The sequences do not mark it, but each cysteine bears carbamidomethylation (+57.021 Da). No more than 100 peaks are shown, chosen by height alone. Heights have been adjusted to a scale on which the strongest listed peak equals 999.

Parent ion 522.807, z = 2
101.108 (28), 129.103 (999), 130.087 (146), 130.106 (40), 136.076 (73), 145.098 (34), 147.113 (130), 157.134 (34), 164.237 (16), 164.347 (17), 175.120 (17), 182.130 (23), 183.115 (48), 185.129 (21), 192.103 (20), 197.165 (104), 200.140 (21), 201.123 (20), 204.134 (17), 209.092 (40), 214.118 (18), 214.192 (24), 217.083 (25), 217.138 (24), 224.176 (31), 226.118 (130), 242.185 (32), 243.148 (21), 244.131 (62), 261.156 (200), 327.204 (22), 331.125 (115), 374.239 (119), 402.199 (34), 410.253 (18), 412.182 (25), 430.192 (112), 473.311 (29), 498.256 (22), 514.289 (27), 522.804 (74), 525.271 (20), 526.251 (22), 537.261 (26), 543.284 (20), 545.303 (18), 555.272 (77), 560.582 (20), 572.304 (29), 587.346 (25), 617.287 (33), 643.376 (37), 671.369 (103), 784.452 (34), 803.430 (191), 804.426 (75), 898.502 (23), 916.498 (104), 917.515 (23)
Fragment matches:
- 147.113: y1 +K
- 261.156: y2 +N
- 374.239: y3 +L
- 473.311: y4 +V
- 587.346: y5 +N
- 803.430: y7 +SE
- 916.498: y8 +L
- 242.185: b2 +KL
- 572.304: b5 +SEN
- 671.369: b6 +V
- 784.452: b7 +L
- 898.502: b8 +N
- 129.103: y1-18
- 130.087: y1-17
- 244.131: y2-17
- 224.176: b2-18
- 555.272: b5-17
- 101.108: a1
- 214.192: a2
- 643.376: a6
- 514.289: precursor-17(2+)
- 522.804: precursor(2+)
- 327.204: int(NVL)
- 331.125: int(SEN)
- 430.192: int(SENV)
- 130.106: y1-18 M+1
- 804.426: y7 M+1
Best hit: KLSENVLNK (secure, 99%)
Modifications: none; Chemical formula: C45H81N13O15; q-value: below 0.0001; Taxon: Neurospora crassa; Residues whose order the peaks leave open: S3-E4

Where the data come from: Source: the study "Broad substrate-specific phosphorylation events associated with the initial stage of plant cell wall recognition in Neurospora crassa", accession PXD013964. Sample source (organism): Neurospora crassa. Recorded for this sample: strain: FGSC 2489; genotype: wild type; medium: Vogel's salts, pre-grown on 2% sucrose; treatment: D-xylose; dose: 2 mM; time: 2 minute. The digesting enzyme was trypsin. Acquisition was done on Q Exactive.